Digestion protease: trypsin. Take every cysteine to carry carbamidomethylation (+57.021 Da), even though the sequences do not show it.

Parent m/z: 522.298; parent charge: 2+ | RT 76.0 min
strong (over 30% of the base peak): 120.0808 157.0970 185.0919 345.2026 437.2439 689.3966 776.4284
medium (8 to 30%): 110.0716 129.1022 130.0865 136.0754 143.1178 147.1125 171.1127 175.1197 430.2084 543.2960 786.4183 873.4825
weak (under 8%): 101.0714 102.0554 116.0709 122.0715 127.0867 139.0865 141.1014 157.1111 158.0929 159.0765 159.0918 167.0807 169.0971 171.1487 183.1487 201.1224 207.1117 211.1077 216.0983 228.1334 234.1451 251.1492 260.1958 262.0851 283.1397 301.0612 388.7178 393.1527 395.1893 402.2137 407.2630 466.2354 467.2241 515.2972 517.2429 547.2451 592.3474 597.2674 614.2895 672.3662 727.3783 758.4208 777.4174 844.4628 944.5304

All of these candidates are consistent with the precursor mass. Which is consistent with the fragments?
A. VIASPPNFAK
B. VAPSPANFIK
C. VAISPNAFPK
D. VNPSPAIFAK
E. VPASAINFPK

Option B: VAPSPANFIK. Matches among the b and y ions: 2 for A, 11 for B, 5 for C, 2 for D and 6 for E.

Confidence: 99%
Ions assigned:
147.11: y_1
260.20: y_2
407.26: y_3
592.35: y_5
689.40: y_6
345.20: y_6++
776.43: y_7
388.72: y_7++
873.48: y_8
437.24: y_8++
171.11: b_2
129.10: y_1-H2O
130.09: y_1-NH3
672.37: y_6-NH3
758.42: y_7-H2O
143.12: a_2
141.10: int AP-CO
157.10: int PS-CO
167.08: int PS-H2O
169.10: int AP
185.09: int PS
283.14: int PAN
430.21: int PANF
467.22: int PSPAN
614.29: int PSPANF
120.08: immonium F